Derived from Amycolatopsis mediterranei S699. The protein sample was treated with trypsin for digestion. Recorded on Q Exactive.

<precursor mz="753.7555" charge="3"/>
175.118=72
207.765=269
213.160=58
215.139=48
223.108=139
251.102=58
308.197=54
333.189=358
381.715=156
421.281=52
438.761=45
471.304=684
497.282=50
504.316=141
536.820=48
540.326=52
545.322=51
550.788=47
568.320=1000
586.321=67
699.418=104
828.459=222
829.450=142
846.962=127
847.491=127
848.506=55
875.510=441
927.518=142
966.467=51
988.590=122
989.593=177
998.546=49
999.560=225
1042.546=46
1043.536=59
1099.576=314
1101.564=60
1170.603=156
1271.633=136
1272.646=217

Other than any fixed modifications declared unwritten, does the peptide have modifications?
No modification to report.

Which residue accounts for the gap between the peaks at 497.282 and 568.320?
The spacing of 71.038 matches alanine (A), whose residue mass is 71.037.

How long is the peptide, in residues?
Its length is 22 residues.

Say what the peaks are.
  175.12 y1 +R
  471.30 y4 +PAK
  586.32 y5 +D
  699.42 y6 +L
  828.46 y7 +E
  927.52 y8 +V
  1042.55 y9 +D
  1099.58 y10 +G
  1170.60 y11 +A
  497.28 b5
  568.32 b6 +A
  333.19 b7++ +P
  381.72 b8++ +P
  875.51 b9 +L
  988.59 b10 +L
  545.32 b11++ +T
  536.82 b11-NH3++
  540.33 a6
  215.14 int LT
  308.20 int PPL
  421.28 int PPLL

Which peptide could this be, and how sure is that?
RATPAAPPLLTAGDVELDPAKR
Certainty: 99%

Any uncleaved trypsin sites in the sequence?
n = 2; after R1 and K21.

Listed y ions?
y1, y4, y5, y6, y7, y8, y9, y10 and y11.

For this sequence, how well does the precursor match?
m/z calculated: 753.7534. Resulting error: +2.8 ppm.